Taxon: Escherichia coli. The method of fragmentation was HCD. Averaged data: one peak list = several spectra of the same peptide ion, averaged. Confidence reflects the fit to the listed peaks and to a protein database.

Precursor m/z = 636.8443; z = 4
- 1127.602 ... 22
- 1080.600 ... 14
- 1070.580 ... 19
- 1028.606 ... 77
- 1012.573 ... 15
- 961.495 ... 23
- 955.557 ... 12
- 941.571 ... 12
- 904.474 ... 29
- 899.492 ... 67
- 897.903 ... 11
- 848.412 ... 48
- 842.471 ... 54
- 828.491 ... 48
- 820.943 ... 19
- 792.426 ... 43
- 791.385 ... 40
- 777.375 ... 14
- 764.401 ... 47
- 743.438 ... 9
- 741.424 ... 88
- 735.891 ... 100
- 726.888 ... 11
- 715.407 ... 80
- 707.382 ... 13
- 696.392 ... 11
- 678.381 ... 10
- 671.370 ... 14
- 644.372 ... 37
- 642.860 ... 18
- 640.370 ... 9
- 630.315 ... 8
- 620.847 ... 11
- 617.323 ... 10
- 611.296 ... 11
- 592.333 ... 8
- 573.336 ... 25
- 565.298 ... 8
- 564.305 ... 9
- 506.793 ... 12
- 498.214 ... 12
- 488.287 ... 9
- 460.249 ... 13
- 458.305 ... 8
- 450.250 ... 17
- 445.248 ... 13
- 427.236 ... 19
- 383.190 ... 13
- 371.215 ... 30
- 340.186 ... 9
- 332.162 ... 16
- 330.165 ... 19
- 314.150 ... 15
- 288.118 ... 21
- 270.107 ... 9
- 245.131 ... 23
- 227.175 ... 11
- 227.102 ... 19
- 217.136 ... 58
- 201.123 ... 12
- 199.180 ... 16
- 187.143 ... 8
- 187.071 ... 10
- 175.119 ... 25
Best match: FKESVEAILGETLDLPK(cam)ELAER, 0.75; else (cam)-FKESVEAILGETLDLPKELAER, 0.10; else FKESVEAILGETLDLPKE(cam)LAER, 0.05
Same sequence; the site is what is uncertain.
Ion assignments under the best match:
m/z 175.12: y1
m/z 270.11: GET-H2O internal
m/z 288.12: GET internal
m/z 330.17: TLD internal
m/z 450.25: y7^2+
m/z 506.79: y8^2+
m/z 564.31: y9^2+
m/z 617.32: y5
m/z 620.85: y10^2+
m/z 671.37: y11^2+
m/z 726.89: y12-H2O^2+
m/z 735.89: y12^2+
m/z 764.40: y13^2+
m/z 791.39: b7
m/z 820.94: y14^2+
m/z 899.49: y7
m/z 904.47: b8
m/z 1012.57: y8
m/z 1070.58: y19^2+
m/z 1127.60: y9